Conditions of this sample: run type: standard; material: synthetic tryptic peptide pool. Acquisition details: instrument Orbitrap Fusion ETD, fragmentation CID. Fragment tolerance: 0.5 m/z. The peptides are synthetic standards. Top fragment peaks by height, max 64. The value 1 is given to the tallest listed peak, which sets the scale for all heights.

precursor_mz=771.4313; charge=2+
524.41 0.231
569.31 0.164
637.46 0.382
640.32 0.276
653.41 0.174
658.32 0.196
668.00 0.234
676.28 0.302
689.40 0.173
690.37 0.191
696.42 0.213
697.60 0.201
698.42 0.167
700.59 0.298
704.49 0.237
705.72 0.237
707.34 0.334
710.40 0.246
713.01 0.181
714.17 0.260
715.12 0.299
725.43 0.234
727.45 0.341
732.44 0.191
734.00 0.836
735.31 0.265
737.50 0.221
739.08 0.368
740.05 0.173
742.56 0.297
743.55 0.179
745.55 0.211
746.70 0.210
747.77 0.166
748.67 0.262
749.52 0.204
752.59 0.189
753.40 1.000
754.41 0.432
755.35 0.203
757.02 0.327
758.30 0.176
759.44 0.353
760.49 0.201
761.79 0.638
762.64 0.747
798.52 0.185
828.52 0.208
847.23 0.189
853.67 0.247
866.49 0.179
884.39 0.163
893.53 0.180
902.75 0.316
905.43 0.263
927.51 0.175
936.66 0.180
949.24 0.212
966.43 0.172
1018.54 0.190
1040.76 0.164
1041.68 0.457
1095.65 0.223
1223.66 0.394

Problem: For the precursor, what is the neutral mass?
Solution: A neutral mass of 1540.848 Da follows from (m/z − 1.00728) × 2.

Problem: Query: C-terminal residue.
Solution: Glycine (G).

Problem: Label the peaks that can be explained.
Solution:
  689.40 y6
  905.43 y8 +ES
  1018.54 y9 +L
  715.12 y13++
  524.41 b5
  637.46 b6 +L
  853.67 b8 +ES
  1095.65 b10 +NQ
  1223.66 b11 +Q
  734.00 b13++ +KD
  762.64 precursor-H2O++

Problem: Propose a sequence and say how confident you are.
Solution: LLIALLESNQQKDG
Posterior probability: 0.99
Next best: none